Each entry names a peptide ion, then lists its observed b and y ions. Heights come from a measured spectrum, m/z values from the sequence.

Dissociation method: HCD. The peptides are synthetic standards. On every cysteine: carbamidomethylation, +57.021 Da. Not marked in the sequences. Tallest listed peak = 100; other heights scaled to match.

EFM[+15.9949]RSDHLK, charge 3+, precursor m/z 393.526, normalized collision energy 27
147.113 100 y_1
199.132 56 y_3^2
260.197 48 y_2
378.212 65 y_6^2
397.256 50 y_3
451.729 50 y_7^2
460.190 12 b_7^2
512.283 16 y_4
516.732 51 b_8^2
525.263 38 y_8^2
599.315 16 y_5

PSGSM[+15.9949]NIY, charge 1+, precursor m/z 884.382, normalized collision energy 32
185.092 17 b_2
242.114 16 b_3
329.146 49 b_4
476.181 74 b_5
590.224 100 b_6
703.308 80 b_7

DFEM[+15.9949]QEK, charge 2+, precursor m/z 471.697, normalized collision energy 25
147.113 15 y_1
263.103 24 b_2
276.155 2 y_2
340.650 2 y_5^2
392.145 5 b_3
404.214 5 y_3
414.184 16 y_6^2
551.249 30 y_4
680.292 100 y_5

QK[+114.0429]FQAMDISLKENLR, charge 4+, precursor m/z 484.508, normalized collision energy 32
175.119 13 y_1
288.203 4 y_2
323.669 4 b_4^2
330.195 20 y_5^2
371.204 7 b_2
386.737 12 y_6^2
402.246 16 y_3
406.889 2 y_10^3
430.253 63 y_7^2
473.254 5 y_12^3
486.795 53 y_8^2
518.272 16 b_3
531.289 51 y_4
544.309 100 y_9^2
609.829 52 y_10^2
645.348 42 y_11^2
646.331 11 b_4
659.383 58 y_5
709.377 4 y_12^2
717.368 11 b_5
772.468 28 y_6
782.911 6 y_13^2
859.500 64 y_7
972.584 7 y_8
1087.611 11 y_9

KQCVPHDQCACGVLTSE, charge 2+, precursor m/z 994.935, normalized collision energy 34
148.060 22 y_1
235.092 62 y_2
257.161 16 b_2
336.140 18 y_3
417.191 16 b_3
449.224 8 y_4
497.232 10 b_8^2
516.260 64 b_4
577.247 22 b_9^2
612.766 25 b_10^2
692.781 30 b_11^2
721.292 100 b_12^2
737.308 6 y_13^2
750.372 19 b_6
770.826 55 b_13^2
827.368 16 b_14^2
865.398 25 b_7
993.457 12 b_8
1124.471 5 y_10
1153.488 6 b_9
1224.525 13 b_10
1239.498 4 y_11
1384.556 3 b_11
1441.577 4 b_12
1473.610 3 y_13

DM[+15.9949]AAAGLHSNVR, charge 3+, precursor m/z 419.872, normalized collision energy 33
175.119 21 y_1
263.070 28 b_2
274.187 5 y_2
306.664 71 y_5^2
334.107 7 b_3
363.206 11 y_6^2
388.230 14 y_3
391.717 30 y_7^2
427.236 48 y_8^2
462.754 42 y_9^2
475.262 100 y_4
498.273 21 y_10^2
612.321 65 y_5
725.405 7 y_6
782.427 21 y_7
853.464 14 y_8
924.501 2 y_9

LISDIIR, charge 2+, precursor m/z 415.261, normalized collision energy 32
175.119 14 y_1
227.175 29 b_2
288.203 3 y_2
401.287 26 y_3
429.234 2 b_4
516.314 6 y_4
603.346 100 y_5
716.430 16 y_6